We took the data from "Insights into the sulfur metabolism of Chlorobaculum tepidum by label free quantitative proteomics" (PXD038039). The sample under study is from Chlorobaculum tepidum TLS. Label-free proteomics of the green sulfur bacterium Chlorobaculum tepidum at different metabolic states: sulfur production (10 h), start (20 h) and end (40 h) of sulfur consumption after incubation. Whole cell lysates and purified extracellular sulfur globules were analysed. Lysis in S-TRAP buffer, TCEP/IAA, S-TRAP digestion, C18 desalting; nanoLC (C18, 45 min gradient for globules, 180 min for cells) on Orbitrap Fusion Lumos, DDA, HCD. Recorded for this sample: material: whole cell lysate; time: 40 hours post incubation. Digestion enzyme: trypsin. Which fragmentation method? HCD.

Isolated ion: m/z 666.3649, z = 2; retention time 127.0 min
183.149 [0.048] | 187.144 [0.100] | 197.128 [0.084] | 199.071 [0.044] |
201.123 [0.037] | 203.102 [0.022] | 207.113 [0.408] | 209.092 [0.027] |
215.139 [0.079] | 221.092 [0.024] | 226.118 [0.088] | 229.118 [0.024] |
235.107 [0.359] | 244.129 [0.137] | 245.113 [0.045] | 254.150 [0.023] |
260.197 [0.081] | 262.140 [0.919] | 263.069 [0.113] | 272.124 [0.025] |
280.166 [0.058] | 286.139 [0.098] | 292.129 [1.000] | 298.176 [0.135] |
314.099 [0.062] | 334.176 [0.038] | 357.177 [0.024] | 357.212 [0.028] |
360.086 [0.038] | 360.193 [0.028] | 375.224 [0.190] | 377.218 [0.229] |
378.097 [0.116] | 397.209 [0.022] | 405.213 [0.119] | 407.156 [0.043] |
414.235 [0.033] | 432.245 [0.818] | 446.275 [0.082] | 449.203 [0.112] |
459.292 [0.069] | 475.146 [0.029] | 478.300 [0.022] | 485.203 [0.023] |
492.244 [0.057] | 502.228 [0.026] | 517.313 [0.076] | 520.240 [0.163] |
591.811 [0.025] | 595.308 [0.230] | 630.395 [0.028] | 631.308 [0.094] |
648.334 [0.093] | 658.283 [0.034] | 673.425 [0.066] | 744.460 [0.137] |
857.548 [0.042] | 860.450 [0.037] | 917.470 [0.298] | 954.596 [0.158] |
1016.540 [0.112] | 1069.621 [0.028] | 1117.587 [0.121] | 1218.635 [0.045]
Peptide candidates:
- ITTVGDDIAWIK, 99%
Calculated monoisotopic mass: 1330.7133 Da
Mass error: +1.5 ppm
Share of listed intensity explained: 16%
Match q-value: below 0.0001
Organism: Chlorobaculum tepidum
Measured neutral mass: 1330.715 Da
Labelled peaks:
- 187.144: a2
- 197.128: b2-H2O
- 215.139: b2
- 260.197: y2
- 298.176: b3-H2O
- 446.275: y3
- 517.313: y4
- 630.395: y5
- 860.450: y7
- 917.470: y8
- 1016.540: y9
- 1117.587: y10
- 1218.635: y11
Probably mixed in: M(ox)DDPIATIAQLK, charge 2, m/z 666.35; its peaks: b2 263.069, b3 378.097, y4 459.292, b4 475.146, y6 673.425, y7 744.460, y8 857.548, y9 954.596, y10 1069.621